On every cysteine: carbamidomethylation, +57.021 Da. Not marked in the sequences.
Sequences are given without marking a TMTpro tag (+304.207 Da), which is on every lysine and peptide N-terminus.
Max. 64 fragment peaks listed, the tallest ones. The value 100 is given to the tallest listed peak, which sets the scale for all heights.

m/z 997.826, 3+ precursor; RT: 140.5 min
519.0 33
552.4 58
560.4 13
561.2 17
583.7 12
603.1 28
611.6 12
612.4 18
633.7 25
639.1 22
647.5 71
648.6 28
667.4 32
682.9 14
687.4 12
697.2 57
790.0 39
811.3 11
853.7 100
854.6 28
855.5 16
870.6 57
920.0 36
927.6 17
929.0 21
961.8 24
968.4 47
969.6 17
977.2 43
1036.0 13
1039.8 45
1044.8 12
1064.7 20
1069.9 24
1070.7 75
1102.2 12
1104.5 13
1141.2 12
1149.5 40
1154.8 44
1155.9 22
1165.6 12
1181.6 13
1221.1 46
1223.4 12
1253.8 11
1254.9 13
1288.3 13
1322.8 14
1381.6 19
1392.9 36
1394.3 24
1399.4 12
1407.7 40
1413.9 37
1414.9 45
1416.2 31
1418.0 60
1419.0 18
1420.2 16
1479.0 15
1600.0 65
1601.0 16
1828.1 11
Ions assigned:
| m/z | ion |
|---|---|
| 853.7 | y4 |
| 647.5 | b10++ |
| 1600.0 | y10 |
| 552.4 | y2 |
| 697.2 | b11++ |
| 870.6 | b5 |
| 968.4 | y5 or b15-H2O++ |
| 1039.8 | y6 |
| 1154.8 | y7 |
| 977.2 | b15++ |
| 790.0 | b12++ |
| 1413.9 | y9 |
| 1392.9 | b11 |
| 667.4 | y3 |
| 854.6 | y4 M+1 |
| 1155.9 | y7 M+1 |
| 1064.7 | b7 |
| 927.6 | b6 |
| 1601.0 | y10 M+1 |
| 583.7 | b8++ |
| 1165.6 | b8 |
| 1253.8 | y8 |
Suggested sequence: LGTYMGHTGAVWCVDADWDTK [0.99]
Modified residues: only the fixed ones
Monoisotopic mass: 2990.4552 Da
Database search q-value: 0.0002
Protein: Eukaryotic translation initiation factor 3 subunit I (EIF3I, Q13347)
Measured neutral mass: 2990.456 Da
Order taken from the database: L1-M5, G9-A10, A16-D17, T20-K21

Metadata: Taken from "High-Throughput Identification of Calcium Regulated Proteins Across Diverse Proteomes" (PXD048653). The sample material stems from Homo sapiens. Proteome integral solubility alteration (PISA) thermal stability assays were used to find proteins whose thermostability changes with calcium, across human cell lysate, yeast lysate and mouse mitochondria. In these runs, HEK293T lysates treated with EGTA, calcium, magnesium or calcium plus magnesium were heated over a 42-62 °C gradient, and the soluble fractions were TMTpro-multiplexed and fractionated. Sample details: strain: HEK293T; material: cell lysate, soluble fraction after heating; treatment: thermal gradient 42-62 °C (PISA). The peptides come from proteins digested with trypsin. The fragmentation method was CID, and the measurements were made on Orbitrap Eclipse. Fragments were measured at unit resolution, so match them within 0.5 m/z.